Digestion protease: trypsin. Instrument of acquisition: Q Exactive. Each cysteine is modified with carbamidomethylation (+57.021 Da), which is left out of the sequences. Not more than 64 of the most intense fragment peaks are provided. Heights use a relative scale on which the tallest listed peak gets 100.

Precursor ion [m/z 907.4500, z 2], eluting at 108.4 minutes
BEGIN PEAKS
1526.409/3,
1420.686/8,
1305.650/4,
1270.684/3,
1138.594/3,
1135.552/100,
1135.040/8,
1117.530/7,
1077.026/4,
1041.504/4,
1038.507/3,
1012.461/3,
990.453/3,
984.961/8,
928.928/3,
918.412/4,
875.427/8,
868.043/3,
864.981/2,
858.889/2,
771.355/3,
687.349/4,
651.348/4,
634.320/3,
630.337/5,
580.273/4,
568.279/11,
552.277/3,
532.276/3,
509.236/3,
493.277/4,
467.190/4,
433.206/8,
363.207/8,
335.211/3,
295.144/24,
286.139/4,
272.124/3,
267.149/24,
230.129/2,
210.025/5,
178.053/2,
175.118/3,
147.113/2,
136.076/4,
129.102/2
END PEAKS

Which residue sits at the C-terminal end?
Lysine [K].

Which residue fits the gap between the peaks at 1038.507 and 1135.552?
The separation is 97.045, consistent with proline (P) at residue mass 97.053.

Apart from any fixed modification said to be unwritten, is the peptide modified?
No modifications to list.

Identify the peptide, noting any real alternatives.
FFVDGLPYSTGHGAFAK (prob. 99%)

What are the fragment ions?
129.102  y1-H2O
136.076  imm(Y)
147.113  y1
267.149  a2
272.124  internal-VDG
286.139  internal-DGL
295.144  b2
493.277  y5
509.236  b4
568.279  y11++
630.337  y6
687.349  y7
875.427  y9
1038.507  y10
1117.530  y11-H2O
1135.552  y11
1305.650  y13
1420.686  y14

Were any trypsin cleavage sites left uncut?
None present.

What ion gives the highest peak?
m/z 1135.552 is y11: the last 11 residues (PYSTGHGAFAK), charge 1+.